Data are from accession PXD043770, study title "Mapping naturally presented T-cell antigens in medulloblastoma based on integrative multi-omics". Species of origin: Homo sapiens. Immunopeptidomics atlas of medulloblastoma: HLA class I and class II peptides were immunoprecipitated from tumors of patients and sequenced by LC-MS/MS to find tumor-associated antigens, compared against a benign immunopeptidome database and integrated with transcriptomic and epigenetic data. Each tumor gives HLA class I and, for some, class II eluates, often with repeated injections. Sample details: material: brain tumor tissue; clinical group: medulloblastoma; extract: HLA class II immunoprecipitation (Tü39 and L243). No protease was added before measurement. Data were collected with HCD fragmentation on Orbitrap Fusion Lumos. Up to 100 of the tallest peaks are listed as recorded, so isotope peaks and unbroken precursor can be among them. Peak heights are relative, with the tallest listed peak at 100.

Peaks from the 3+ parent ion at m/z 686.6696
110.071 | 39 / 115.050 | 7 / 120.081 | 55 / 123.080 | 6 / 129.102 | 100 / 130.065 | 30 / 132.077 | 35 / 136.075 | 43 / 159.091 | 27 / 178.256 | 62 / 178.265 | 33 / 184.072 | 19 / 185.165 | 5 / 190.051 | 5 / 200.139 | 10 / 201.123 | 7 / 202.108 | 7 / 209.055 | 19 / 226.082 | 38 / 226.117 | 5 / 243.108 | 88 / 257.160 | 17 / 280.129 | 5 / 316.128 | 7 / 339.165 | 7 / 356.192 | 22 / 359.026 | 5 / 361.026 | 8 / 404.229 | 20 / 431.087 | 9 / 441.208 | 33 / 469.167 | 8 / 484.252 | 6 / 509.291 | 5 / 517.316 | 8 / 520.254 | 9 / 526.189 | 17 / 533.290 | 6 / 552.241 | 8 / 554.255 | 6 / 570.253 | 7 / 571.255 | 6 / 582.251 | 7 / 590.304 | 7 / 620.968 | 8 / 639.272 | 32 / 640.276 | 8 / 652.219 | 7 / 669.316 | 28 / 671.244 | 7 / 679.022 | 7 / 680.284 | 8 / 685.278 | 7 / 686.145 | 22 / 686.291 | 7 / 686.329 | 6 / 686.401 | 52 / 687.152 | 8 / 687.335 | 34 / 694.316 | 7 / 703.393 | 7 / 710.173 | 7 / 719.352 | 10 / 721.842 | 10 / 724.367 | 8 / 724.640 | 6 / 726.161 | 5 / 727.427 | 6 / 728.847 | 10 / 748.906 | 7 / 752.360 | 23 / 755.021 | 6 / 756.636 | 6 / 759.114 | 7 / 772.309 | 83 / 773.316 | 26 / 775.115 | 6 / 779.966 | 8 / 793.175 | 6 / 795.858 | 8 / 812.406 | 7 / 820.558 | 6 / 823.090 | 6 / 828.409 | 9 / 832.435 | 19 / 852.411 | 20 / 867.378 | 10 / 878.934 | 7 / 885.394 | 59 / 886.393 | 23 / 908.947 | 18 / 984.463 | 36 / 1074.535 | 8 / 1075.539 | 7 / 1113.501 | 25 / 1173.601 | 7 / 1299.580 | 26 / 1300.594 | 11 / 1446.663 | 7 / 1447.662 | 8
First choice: NQIGAKFWEVISDEHGID (99%)
Modified residues: none; Molecular formula: C92H136N24O30; Calculated mass: 2056.9854 Da; Explained intensity: 42%; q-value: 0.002
Assignments:
- Imm-H, 110.071
- Imm-F, 120.081
- Imm-W, 159.091
- b2-NH3, 226.082
- b2, 243.108
- GAK internal, 257.160
- b3-NH3, 339.165
- b3, 356.192
- GAKF internal, 404.229
- y4, 441.208
- SDEH internal, 469.167
- b5, 484.252
- AKFW internal, 533.290
- y5-H2O, 552.241
- y5, 570.253
- y7, 772.309
- y7+i, 773.316
- y8-H2O, 867.378
- y8, 885.394
- y8+i, 886.393
- y9, 984.463
- b9, 1074.535
- b9+i, 1075.539
- y10, 1113.501
- b10, 1173.601
- y11, 1299.580
- y11+i, 1300.594
- y12, 1446.663
- y12+i, 1447.662